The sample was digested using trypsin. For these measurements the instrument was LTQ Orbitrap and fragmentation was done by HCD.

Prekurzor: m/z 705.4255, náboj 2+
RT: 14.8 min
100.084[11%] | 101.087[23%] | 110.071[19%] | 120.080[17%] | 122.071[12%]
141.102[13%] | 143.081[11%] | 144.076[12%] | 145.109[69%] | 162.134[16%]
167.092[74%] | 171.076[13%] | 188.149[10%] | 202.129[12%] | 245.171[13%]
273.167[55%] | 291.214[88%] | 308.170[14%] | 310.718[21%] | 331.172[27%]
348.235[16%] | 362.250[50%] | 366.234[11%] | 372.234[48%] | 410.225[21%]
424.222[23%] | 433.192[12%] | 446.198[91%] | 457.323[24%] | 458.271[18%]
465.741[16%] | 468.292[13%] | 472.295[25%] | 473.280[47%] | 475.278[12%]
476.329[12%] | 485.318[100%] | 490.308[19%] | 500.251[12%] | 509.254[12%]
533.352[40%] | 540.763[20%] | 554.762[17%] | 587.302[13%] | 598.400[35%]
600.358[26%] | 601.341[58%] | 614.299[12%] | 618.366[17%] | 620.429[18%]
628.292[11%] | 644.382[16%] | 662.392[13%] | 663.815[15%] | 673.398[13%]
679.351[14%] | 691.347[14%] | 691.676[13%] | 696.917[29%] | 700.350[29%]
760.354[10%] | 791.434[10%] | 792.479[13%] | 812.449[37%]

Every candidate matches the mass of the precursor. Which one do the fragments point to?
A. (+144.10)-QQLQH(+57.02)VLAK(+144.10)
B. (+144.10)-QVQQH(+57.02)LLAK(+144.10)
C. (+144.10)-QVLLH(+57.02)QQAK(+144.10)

Option C, (+144.10)-QVLLH(+57.02)QQAK(+144.10). Matched fragment ions of the b and y series: 3 for A, 4 for B and 10 for C.

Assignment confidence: 0.90
Ion assignments:
291.214	y1 +K(+144.10)
362.250	y2 +A
490.308	y3 +Q
618.366	y4 +Q
812.449	y5 +H(+57.02)
273.167	b1 +(+144.10)-Q
372.234	b2 +V
485.318	b3 +L
598.400	b4 +L
792.479	b5 +H(+57.02)
472.295	y3-H2O
473.280	y3-NH3
600.358	y4-H2O
601.341	y4-NH3
468.292	b3-NH3
245.171	a1
457.323	a3
696.917	precursor-NH3++
308.170	int LH(+57.02)
110.071	H immonium
145.109	intact tag